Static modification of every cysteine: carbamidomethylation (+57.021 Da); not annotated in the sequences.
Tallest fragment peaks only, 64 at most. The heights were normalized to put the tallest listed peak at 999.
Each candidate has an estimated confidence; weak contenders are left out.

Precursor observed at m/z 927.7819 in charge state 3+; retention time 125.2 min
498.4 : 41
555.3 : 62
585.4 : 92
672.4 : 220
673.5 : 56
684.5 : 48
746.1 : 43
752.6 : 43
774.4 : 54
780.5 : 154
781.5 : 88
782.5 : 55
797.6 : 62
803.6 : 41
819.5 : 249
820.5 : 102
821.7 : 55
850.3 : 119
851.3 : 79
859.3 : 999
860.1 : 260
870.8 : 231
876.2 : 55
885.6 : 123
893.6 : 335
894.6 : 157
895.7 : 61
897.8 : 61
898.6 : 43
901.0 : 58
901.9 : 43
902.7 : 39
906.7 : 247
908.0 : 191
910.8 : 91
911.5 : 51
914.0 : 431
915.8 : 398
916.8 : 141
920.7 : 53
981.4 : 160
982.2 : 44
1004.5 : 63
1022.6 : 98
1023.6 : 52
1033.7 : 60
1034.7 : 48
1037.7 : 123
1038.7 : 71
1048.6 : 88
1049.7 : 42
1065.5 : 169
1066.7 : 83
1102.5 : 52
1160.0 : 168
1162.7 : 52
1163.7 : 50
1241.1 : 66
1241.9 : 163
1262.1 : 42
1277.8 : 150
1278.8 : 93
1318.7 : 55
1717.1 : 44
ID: [+43.0058]-EKYDELMLPENVDELTFSSTHLK - 0.60; else EK[+43.0058]YDELMLPENVDELTFSSTHLK - 0.20; else something unlisted - 0.20
The doubt is over which residue is modified.
Marked peaks (best match):
498.4 : 41 y4
555.3 : 62 ?
585.4 : 92 y5
672.4 : 220 y6
673.5 : 56 y6 13C
684.5 : 48 ?
746.1 : 43 y13++
752.6 : 43 ?
774.4 : 54 ?
780.5 : 154 ?
781.5 : 88 ?
782.5 : 55 ?
797.6 : 62 ?
803.6 : 41 ?
819.5 : 249 y7
820.5 : 102 y7 13C
821.7 : 55 ?
850.3 : 119 ?
851.3 : 79 ?
859.3 : 999 y15++
860.1 : 260 ?
870.8 : 231 y22+++
876.2 : 55 ?
885.6 : 123 ?
893.6 : 335 ?
894.6 : 157 ?
895.7 : 61 ?
897.8 : 61 ?
898.6 : 43 ?
901.0 : 58 ?
901.9 : 43 ?
902.7 : 39 ?
906.7 : 247 y16-H2O++
908.0 : 191 ?
910.8 : 91 ?
911.5 : 51 ?
914.0 : 431 ?
915.8 : 398 y16++
916.8 : 141 ?
920.7 : 53 y8
981.4 : 160 y17++
982.2 : 44 ?
1004.5 : 63 ?
1022.6 : 98 ?
1023.6 : 52 ?
1033.7 : 60 y9
1034.7 : 48 y9 13C
1037.7 : 123 y18++
1038.7 : 71 ?
1048.6 : 88 ?
1049.7 : 42 ?
1065.5 : 169 b8
1066.7 : 83 b8 13C
1102.5 : 52 ?
1160.0 : 168 y20++
1162.7 : 52 ?
1163.7 : 50 ?
1241.1 : 66 y21++
1241.9 : 163 ?
1262.1 : 42 ?
1277.8 : 150 y11
1278.8 : 93 y11 13C
1318.7 : 55 ?
1717.1 : 44 ?

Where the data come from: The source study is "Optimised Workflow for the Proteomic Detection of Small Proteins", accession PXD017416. Biological source: Bacillus subtilis subsp. subtilis str. 168. Experimental condition: strain: 168 trp+; material: cells; extract: Lys-C digest; method: LTQ Orbitrap Elite, CID. The method of fragmentation was CID. Fragment masses are of low resolution, good to about 0.5 m/z.